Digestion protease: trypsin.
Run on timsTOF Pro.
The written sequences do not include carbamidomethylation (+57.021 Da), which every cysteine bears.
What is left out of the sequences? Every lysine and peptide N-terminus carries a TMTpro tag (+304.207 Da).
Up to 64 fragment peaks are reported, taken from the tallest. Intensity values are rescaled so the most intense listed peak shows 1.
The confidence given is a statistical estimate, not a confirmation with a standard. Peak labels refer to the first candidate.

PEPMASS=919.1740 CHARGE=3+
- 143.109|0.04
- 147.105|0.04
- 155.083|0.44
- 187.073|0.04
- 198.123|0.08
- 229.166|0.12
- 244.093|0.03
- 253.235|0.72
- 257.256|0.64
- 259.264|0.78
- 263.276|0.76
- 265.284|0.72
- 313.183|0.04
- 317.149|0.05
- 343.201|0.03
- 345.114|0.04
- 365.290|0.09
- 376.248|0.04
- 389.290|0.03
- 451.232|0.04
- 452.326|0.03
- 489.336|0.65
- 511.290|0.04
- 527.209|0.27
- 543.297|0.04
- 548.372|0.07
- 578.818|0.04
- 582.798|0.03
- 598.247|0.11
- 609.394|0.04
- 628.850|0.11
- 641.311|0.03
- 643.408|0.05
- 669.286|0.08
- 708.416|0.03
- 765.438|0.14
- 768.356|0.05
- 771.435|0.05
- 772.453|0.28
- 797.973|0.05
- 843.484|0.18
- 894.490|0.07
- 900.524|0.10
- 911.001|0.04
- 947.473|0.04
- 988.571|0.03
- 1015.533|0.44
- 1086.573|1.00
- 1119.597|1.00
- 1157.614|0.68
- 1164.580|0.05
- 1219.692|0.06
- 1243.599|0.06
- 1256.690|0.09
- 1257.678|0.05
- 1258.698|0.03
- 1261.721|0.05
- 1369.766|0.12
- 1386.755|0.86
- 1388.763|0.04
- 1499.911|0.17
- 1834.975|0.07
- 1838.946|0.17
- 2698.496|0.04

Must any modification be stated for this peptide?
No modifications to list.

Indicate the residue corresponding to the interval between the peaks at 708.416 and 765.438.
Gap 57.022: glycine (G), residue mass 57.021.

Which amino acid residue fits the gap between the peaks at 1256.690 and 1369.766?
Observed 113.076, residue mass 113.084, matched to leucine or isoleucine (L/I).

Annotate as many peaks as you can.
y(7) at 1119.597; b(9) at 1086.573; y(10) at 1386.755; b(10) at 1157.614; b(2) at 489.336; internal-PG at 155.083; b(8) at 1015.533; b(5) at 772.453; internal-PGEAGD at 527.209; b(6) at 843.484; y(15)-NH3 at 1838.946; y(4) at 765.438; b(12) at 1369.766; b(7) at 900.524; b(11) at 1256.690; internal-PQEGQE at 669.286; y(5) at 894.490; b(4) at 643.408; b(1) at 376.248; internal-GE at 187.073; y(3) at 708.416; internal-AGD at 244.093

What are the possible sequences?
AIPGEAGDAAVLPGLPQEGQEK
Estimated probability: 99%

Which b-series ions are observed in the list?
b1, b2, b4, b5, b6, b7, b8, b9, b10, b11 and b12.

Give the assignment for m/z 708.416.
m/z 708.416 is y(3): the last 3 residues (QEK), charge 1+.

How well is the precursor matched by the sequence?
The computed m/z is 919.1756; the error is therefore -1.7 ppm.

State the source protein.
Regulator of microtubule dynamics protein 3 (Rmdn3, A0A8C2MC83), residues 68 to 89; it is shared, with other genes numbering 1.